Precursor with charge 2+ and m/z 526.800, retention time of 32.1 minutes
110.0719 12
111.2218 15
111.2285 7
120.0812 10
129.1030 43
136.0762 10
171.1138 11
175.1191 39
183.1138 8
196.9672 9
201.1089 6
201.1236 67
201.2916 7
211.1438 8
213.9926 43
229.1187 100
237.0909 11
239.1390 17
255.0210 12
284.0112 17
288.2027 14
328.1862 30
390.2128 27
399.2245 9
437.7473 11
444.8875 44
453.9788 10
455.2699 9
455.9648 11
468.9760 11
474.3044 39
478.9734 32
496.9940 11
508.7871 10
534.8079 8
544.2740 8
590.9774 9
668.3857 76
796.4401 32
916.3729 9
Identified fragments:
m/z 110.0719: Imm-H
m/z 175.1191: y1
m/z 239.1390: b2-H2O
m/z 288.2027: y2
m/z 390.2128: y7-NH3++
m/z 455.2699: y8++
m/z 474.3044: y4
m/z 668.3857: y6
m/z 796.4401: y7
Hits:
  (+42.01)-TLQGHSVIR [90%]
Formula: C45H77N15O14
Share of listed intensity explained: 31%
Backbone bonds with an ion: 6 of 8
Species: Homo sapiens
Neutral mass: 1051.585 Da

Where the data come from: Organism: Homo sapiens. Proteolysis: trypsin. Acquired with HCD fragmentation.